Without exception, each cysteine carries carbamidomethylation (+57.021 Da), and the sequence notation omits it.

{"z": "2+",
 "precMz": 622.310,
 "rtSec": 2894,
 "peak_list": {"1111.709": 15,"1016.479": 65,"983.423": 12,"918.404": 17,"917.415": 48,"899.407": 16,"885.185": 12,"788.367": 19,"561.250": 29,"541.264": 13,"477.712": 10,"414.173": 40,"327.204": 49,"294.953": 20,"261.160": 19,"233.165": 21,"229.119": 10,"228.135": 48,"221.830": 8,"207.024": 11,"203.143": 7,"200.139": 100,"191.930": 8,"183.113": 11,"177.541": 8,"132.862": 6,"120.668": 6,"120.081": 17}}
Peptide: NLVENLFSNGH (very strong, 99%)
Mods: none; Formula: C54H82N16O18; Source protein: Activating signal cointegrator 1 complex subunit 3 (ASCC3, Q8N3C0); Position in protein: 792-802; Observed mass: 1242.605 Da
Ions assigned: 200.139 a2, 1016.479 y9, 327.204 b3, 228.135 b2, 917.415 y8, 414.173 y4, 561.250 y5, 233.165 LF-CO internal, 261.160 LF internal, 788.367 y7, 120.081 F immonium, 899.407 y8-H2O, 229.119 VE internal

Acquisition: Sample origin: Homo sapiens. Fragmentation used: HCD.